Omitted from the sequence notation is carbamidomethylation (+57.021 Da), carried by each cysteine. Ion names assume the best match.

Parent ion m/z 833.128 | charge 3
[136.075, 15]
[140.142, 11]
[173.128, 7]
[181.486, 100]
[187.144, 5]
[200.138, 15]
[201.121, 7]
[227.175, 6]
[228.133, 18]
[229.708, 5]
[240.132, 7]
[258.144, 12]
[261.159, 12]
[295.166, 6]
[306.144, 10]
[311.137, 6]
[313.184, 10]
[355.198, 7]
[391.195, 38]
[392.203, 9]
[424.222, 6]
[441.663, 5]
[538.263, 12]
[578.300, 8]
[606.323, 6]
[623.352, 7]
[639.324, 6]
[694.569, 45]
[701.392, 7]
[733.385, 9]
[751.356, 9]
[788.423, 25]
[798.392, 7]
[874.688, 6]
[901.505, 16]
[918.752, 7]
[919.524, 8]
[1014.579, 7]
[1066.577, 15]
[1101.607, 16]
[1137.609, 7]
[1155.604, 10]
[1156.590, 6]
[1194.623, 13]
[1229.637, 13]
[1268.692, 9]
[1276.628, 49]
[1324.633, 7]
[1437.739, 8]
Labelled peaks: 701.392 = y6+; 788.423 = y7+ +S; 901.505 = y8+ +I; 1014.579 = y9+ +L; 1101.607 = y10+ +S; 1155.604 = b11+; 578.300 = b11++; 1268.692 = b12+ +L; 200.138 = y2-H2O+; 201.121 = y2-NH3+; 1066.577 = b10-H2O+; 1137.609 = b11-H2O+; 733.385 = b14-H2O++; 313.184 = int(ALQ)
Interpretation: EM[Oxidation]PVKVEAALALQSLISNQIQAK
Confidence: 90%
PTMs: oxidation on M2
Molecular formula: C109H189N29O35S
Share of listed intensity explained: 25%
Bond coverage: 7 of 22
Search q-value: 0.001
Taxon: Homo sapiens
Neutral mass: 2496.362 Da
Residues the ladder does not order: E1-A11, N18-K23

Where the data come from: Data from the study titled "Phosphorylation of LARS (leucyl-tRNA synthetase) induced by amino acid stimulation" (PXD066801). The sample was taken from Homo sapiens. Sample conditions: strain: HEK293T; material: cells; genotype: overexpression of FLAG-tagged LARS; extract: anti-FLAG affinity purification, in-gel digest of LARS band. The proteins underwent trypsin digestion. Instrument: Orbitrap Eclipse.